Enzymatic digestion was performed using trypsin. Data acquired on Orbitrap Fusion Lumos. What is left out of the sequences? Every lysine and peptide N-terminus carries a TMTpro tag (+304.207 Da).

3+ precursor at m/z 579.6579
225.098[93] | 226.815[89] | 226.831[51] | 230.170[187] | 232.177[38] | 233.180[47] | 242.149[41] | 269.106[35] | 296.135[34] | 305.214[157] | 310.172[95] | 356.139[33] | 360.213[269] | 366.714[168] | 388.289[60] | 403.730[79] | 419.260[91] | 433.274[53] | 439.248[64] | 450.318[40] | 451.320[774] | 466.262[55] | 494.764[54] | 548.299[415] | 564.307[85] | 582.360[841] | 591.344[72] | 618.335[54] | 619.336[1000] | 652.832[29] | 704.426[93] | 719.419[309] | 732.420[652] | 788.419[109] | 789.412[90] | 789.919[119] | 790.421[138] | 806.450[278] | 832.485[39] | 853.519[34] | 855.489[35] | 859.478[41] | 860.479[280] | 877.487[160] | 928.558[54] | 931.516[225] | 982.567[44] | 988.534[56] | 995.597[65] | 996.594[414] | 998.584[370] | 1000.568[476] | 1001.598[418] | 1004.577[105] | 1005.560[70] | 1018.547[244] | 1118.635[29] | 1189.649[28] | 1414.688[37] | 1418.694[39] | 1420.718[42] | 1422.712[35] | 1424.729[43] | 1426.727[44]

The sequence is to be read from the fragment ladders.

The precursor sits at m/z 579.6579 with charge 3+, so the neutral mass is 1735.952 Da.

Here is the y series, read from the C-terminus and starting from water plus a proton (19.018):
y1 451.320: +432.302 = K(+304.21)
y2 582.360: +131.040 = M
y3 719.419: +137.059 = H
y4 806.450: +87.031 = S
y5 877.487: +71.037 = A
y7 1118.635: +241.148 = a gap, perhaps L/I + Q
Between the last y ion and the whole peptide (MH+): 618.32 = a gap, not read here

Reading the b ions from the N-terminus, with a proton (1.007) as the start:
b1 419.260: +418.253 = N with the terminal +304.21
b2 548.299: +129.039 = E
b3 619.336: +71.037 = A
b4 732.420: +113.084 = L/I
b5 860.479: +128.059 = Q
b6 931.516: +71.037 = A
b7 1018.547: +87.031 = S
Last b ion to whole peptide (MH+, less water): 700.40 = a gap, not read here

Match: NEALQASHMK, calculated mass 1735.954 Da. Caveat: nothing in these steps tells L from I.

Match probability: 99%
Fragment matches:
| m/z | ion |
|---|---|
| 619.34 | b3 |
| 582.36 | y2 |
| 451.32 | y1 |
| 732.42 | b4 |
| 548.30 | b2 |
| 719.42 | y3 |
| 860.48 | b5 |
| 806.45 | y4 |
| 360.21 | y3++ |
| 1018.55 | b7 |
| 931.52 | b6 |
| 877.49 | y5 |
| 305.21 | whole tag |
| 704.43 | a4 |
| 225.10 | int SH |
| 419.26 | b1 |
| 403.73 | y4++ |
| 591.34 | a3 |
| 439.25 | y5++ |
| 494.76 | y6-NH3++ |
| 859.48 | y5-H2O |
| 242.15 | int LQ |
| 832.49 | a5 |
| 269.11 | int HM |
| 296.14 | int ASH |
| 356.14 | int SHM |
| 1118.64 | y7 |